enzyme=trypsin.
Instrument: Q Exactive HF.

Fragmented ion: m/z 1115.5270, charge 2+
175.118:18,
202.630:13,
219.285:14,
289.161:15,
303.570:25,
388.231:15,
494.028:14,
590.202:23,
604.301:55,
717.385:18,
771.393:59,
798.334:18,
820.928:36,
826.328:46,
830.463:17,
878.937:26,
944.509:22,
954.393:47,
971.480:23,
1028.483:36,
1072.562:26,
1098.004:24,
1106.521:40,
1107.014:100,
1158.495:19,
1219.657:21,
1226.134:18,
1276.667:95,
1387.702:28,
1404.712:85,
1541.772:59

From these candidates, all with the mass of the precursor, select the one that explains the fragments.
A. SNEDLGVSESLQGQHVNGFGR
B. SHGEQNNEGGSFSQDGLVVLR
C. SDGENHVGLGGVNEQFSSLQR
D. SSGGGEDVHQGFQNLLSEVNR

Answer: D
b and y ions matched: 3 for A, 2 for B, 3 for C and 20 for D.

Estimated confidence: near certain
Peak annotations: 1107.01 is precursor-NH3^2+, 1276.67 is y11, 1404.71 is y12, 771.39 is y13^2+, 1541.77 is y13, 604.30 is y5, 954.39 is b10, 826.33 is b9, 1106.52 is precursor-H2O^2+, 820.93 is y14^2+, 1028.48 is b20^2+, 1387.70 is y12-NH3, 1072.56 is y9, 971.48 is y17^2+, 590.20 is b7, 944.51 is y8, 1219.66 is y10, 1158.50 is b12, 175.12 is y1, 798.33 is a9, 717.39 is y6, 830.46 is y7, 388.23 is y3, 289.16 is y2